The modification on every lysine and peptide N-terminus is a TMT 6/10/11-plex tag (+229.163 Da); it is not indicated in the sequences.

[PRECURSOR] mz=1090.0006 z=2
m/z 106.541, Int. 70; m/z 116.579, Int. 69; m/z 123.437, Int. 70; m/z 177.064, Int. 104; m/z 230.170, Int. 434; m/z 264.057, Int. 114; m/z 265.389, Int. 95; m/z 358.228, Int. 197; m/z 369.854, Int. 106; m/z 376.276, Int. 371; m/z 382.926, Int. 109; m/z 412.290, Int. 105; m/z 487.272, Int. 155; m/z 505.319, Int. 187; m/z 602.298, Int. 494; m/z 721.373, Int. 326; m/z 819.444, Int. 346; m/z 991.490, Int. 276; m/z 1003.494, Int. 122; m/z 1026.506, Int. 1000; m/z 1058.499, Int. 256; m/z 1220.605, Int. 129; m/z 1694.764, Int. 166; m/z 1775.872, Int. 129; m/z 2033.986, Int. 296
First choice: QEDFM[Oxidation]TTM[Oxidation]DANEEK
P(correct): 90%
Also possible: nothing close
Mass error: +0.2 ppm | Intensity explained: 38% | Backbone bonds with an ion: 6 of 13 | Protein match: Spectrin beta chain (SPTBN1, A0A8C0T149) | Protein positions: 1211-1224 | Measured neutral mass: 2177.987 Da | Stretches of unproven order: F4-D9, A10-E12
Fragment ions:
m/z 106.541, Int. 70 "?"; m/z 116.579, Int. 69 "?"; m/z 123.437, Int. 70 "?"; m/z 177.064, Int. 104 "?"; m/z 230.170, Int. 434 "whole tag"; m/z 264.057, Int. 114 "?"; m/z 265.389, Int. 95 "?"; m/z 358.228, Int. 197 "b1"; m/z 369.854, Int. 106 "?"; m/z 376.276, Int. 371 "y1"; m/z 382.926, Int. 109 "?"; m/z 412.290, Int. 105 "?"; m/z 487.272, Int. 155 "b2"; m/z 505.319, Int. 187 "y2"; m/z 602.298, Int. 494 "b3"; m/z 721.373, Int. 326 "?"; m/z 819.444, Int. 346 "y5"; m/z 991.490, Int. 276 "?"; m/z 1003.494, Int. 122 "?"; m/z 1026.506, Int. 1000 "?"; m/z 1058.499, Int. 256 "?"; m/z 1220.605, Int. 129 "?"; m/z 1694.764, Int. 166 "?"; m/z 1775.872, Int. 129 "?"; m/z 2033.986, Int. 296 "?"

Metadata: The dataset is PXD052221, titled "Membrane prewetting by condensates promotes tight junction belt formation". This one is from Canis lupus familiaris. Conditions of this sample: strain: MDCK-II. The protease here was trypsin. Instrument: Orbitrap Fusion Lumos.